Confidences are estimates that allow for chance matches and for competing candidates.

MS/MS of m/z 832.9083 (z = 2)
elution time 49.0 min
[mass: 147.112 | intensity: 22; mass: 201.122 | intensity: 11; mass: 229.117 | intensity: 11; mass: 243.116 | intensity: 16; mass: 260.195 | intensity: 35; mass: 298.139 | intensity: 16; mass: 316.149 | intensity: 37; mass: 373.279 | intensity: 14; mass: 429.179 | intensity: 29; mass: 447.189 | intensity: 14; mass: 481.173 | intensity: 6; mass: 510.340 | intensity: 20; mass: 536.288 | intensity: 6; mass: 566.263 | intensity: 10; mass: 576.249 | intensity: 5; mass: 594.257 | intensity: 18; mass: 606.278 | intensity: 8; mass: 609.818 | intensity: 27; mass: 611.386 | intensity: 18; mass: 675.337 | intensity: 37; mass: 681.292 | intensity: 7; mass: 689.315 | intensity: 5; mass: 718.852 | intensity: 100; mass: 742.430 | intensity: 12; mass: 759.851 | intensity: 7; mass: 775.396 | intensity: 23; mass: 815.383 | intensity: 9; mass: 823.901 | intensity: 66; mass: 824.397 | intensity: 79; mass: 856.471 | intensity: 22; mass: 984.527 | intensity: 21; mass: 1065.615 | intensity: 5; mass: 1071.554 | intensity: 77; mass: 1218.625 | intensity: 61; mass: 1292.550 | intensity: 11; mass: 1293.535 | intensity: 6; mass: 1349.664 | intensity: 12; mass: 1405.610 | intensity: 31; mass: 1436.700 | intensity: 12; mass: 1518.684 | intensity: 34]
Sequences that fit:
1. DLSMFSQNMTHIIK (firm, 99%)
Modified residues: none; Chemical formula: C72H117N19O22S2; Calculated mass: 1663.8062 Da; Share of listed intensity explained: 94%; Residues the ladder does not order: none
What each peak is: [(718.852, "y12++"), (824.397, "p-NH3++"), (1071.554, "y9+"), (823.901, "p-H2O++"), (1218.625, "y10+"), (316.149, "b3+"), (675.337, "y11++"), (260.195, "y2+"), (1518.684, "b13+"), (1405.610, "b12+"), (429.179, "b4-H2O+"), (609.818, "y10++"), (775.396, "y13++"), (147.112, "y1+"), (856.471, "y7+"), (984.527, "y8+"), (510.340, "y4+"), (594.257, "b5+"), (611.386, "y5+"), (298.139, "b3-H2O+"), (447.189, "b4+"), (373.279, "y3+"), (1436.700, "y12+"), (1349.664, "y11+"), (742.430, "y6+"), (229.117, "b2+"), (1292.550, "b11+"), (201.122, "a2+"), (566.263, "a5+"), (681.292, "b6+"), (759.851, "b13++"), (536.288, "y9++"), (576.249, "b5-H2O+")]

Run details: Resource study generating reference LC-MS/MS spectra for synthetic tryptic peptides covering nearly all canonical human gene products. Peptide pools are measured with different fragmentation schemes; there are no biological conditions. Sample details: run type: standard. The peptide ions were fragmented by HCD. Sample: chemically synthesised peptides.